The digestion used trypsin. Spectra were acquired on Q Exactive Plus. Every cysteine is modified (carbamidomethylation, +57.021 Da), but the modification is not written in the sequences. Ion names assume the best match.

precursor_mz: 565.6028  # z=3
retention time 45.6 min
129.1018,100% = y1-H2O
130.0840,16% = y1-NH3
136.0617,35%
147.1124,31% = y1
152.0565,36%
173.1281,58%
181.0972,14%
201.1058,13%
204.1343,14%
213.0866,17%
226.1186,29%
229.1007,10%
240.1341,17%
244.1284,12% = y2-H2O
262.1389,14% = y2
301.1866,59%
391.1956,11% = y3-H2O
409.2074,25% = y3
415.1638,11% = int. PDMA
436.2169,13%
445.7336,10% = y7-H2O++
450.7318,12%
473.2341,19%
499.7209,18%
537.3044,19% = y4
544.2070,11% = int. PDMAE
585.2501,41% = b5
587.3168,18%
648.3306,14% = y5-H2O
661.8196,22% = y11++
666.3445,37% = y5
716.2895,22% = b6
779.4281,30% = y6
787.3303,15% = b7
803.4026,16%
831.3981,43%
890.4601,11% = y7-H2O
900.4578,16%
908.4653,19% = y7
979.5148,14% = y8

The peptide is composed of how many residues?
It has 14 residues.

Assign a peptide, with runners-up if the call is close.
(ac)-SDKPDMAEIEKFDK, very high, 99%

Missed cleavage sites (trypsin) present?
The count is 1, after K11.

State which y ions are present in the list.
y1, y2, y3, y4, y5, y6, y7, y8 and y11.

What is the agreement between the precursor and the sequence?
The calculated m/z comes out at 565.6029, for an error of -0.2 ppm.